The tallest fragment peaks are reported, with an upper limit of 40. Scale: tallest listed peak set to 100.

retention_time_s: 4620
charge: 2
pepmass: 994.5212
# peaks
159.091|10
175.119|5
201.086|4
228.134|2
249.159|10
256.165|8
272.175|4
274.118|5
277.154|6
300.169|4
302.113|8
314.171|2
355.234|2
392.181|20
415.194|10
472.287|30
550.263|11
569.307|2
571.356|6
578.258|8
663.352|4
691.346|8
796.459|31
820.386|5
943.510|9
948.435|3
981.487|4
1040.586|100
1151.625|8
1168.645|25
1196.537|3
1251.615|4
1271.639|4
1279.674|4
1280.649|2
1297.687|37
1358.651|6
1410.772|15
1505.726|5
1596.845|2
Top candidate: YLDWLEQPFPGAVPSLR
Conf.: 99%
Other contenders: none close
Modifications: none
Elemental formula: C95H138N22O25
Error: +3.8 ppm
Matched intensity: 87%
Species: Homo sapiens
Observed mass: 1987.028 Da
Residues whose order the peaks leave open: Y1-L2, P8-F9, P10-A12, P14-L16
Peaks accounted for:
- imm W, 159.091
- y1, 175.119
- GAV internal, 228.134
- a2, 249.159
- WL-CO internal, 272.175
- DW-CO internal, 274.118
- b2, 277.154
- WL internal, 300.169
- DW internal, 302.113
- b3, 392.181
- LDW internal, 415.194
- y4, 472.287
- a4, 550.263
- PFPGAV internal, 569.307
- y5, 571.356
- b4, 578.258
- a5, 663.352
- b5, 691.346
- y8, 796.459
- b6, 820.386
- y10, 1040.586
- y11-NH3, 1151.625
- y11, 1168.645
- y12-H2O, 1279.674
- y12, 1297.687
- y13, 1410.772
- y14, 1596.845

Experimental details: The sample under study is from Homo sapiens. Conditions of this sample: strain: HCA2-hTert; material: primary fibroblasts; genotype: ATG7 knockout; treatment: heavy SILAC labeling (13C6 Arg, 13C6 Lys); time: 2 days of labeling; medium: SILAC MEM with 15% dialyzed FBS; setting: confluent quiescent culture. The fragmentation method was HCD.